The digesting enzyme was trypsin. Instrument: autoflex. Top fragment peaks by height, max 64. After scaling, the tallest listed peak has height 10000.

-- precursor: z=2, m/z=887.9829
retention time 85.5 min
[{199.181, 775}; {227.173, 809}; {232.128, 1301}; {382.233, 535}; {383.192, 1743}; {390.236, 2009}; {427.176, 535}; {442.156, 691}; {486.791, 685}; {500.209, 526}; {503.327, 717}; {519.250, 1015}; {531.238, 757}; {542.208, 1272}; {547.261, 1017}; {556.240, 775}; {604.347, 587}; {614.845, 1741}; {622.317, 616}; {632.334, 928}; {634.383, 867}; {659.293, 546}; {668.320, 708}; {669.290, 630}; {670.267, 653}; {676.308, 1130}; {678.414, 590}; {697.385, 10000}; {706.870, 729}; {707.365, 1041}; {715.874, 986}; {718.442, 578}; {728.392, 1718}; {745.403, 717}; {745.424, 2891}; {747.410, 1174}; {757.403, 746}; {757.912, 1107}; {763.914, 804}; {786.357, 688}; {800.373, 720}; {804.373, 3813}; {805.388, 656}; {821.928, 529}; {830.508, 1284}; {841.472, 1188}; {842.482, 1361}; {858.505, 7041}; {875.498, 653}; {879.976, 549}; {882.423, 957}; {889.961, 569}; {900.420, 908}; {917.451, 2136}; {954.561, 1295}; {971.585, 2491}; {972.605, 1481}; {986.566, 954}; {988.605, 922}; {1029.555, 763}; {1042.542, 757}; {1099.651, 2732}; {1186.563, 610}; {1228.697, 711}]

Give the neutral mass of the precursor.
Using (m/z − 1.00728) × 2, the mass is 1773.951 Da.

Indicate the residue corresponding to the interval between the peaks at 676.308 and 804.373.
Difference 128.065, in line with glutamine (Q) (residue mass 128.059).

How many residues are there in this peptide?
Its length is 15 residues.

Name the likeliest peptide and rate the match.
IIYLNQLLQEDSLNV [near certain, 99%]

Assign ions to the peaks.
232.128 = y2, 547.261 = y5, 676.308 = y6, 804.373 = y7, 917.451 = y8, 227.173 = b2, 390.236 = b3, 503.327 = b4, 745.424 = b6, 858.505 = b7, 971.585 = b8, 1099.651 = b9, 1228.697 = b10, 659.293 = y6-NH3, 786.357 = y7-H2O, 900.420 = y8-NH3, 728.392 = b6-NH3, 841.472 = b7-NH3, 954.561 = b8-NH3, 199.181 = a2, 830.508 = a7, 519.250 = internal-YLNQ

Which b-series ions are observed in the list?
b2, b3, b4, b6, b7, b8, b9 and b10.

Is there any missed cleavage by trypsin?
Missed sites: 0.